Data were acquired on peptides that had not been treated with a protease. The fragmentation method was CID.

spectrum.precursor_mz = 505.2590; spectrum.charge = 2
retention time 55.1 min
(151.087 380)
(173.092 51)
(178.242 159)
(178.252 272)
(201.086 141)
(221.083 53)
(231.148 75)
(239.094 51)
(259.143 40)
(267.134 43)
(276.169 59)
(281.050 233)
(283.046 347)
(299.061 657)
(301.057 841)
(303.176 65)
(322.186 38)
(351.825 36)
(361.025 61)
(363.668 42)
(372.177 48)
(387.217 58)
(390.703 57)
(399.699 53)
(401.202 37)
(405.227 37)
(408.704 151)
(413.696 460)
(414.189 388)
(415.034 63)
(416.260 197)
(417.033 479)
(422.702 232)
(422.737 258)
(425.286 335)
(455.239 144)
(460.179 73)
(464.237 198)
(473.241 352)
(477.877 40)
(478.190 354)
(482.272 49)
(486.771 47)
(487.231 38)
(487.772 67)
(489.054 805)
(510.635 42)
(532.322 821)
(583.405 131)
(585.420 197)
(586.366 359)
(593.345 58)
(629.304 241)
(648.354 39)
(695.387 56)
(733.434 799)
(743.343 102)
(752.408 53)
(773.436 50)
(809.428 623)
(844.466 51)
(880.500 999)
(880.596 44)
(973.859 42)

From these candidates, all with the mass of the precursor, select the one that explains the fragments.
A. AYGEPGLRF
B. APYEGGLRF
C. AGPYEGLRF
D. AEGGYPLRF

Option D. How many b and y ions match? 1 for A, 1 for B, 1 for C and 7 for D.

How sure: 0.99
Fragment matches:
  173.09 a2
  201.09 b2
  322.19 y2
  460.18 b5-H2O
  478.19 b5
  532.32 y4
  695.39 y5
  752.41 y6
  809.43 y7
Likely co-fragmented peptide: KFFGLLAGR [z=2] - b2 276.17, y3 303.18, y4 416.26, y6 586.37, b5 593.35, y7 733.43, y8 880.50